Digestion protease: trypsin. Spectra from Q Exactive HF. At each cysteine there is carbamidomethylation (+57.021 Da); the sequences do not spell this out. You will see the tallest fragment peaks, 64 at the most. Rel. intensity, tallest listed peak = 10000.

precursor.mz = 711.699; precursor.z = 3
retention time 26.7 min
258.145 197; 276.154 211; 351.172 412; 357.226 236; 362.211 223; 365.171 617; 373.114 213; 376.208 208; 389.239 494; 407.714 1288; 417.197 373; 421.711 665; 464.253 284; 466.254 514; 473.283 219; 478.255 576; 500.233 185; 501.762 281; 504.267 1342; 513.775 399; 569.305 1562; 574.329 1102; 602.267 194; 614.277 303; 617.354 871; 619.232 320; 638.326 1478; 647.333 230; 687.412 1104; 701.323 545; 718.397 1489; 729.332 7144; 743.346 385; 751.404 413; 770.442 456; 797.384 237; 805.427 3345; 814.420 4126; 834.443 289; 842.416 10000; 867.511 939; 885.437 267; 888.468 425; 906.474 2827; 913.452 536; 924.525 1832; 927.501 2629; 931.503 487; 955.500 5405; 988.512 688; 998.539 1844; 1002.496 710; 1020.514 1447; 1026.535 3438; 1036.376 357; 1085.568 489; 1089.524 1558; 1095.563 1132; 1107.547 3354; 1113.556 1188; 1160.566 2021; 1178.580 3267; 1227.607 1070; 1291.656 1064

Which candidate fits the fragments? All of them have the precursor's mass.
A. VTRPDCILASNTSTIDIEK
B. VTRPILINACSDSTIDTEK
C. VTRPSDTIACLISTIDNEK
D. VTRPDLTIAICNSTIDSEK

A - VTRPDCILASNTSTIDIEK. Matching b and y ions: 23 for A, 2 for B, 2 for C and 3 for D.

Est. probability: 0.99
Marked peaks: 842.416 b7 | 729.332 b6 | 955.500 b8 | 814.420 a7 | 1026.535 b9 | 1107.547 y10 | 805.427 y7 | 1178.580 y11 | 906.474 y8 | 927.501 a8 | 1160.566 y11-H2O | 998.539 a9 | 569.305 b5 | 1089.524 y10-H2O | 718.397 y6 | 1020.514 y9 | 504.267 y4 | 1113.556 b10 | 1095.563 b10-H2O | 1227.607 b11 | 1291.656 y12 | 617.354 y5 | 1002.496 y9-H2O | 421.711 b7++ | 365.171 b6++ | 478.255 b8++ | 389.239 y3 | 1085.568 a10 | 888.468 y8-H2O | 513.775 b9++ | 417.197 internal STID | 501.762 y9-H2O++ | 357.226 b3 | 373.114 internal PDC | 276.154 y2 | 258.145 y2-H2O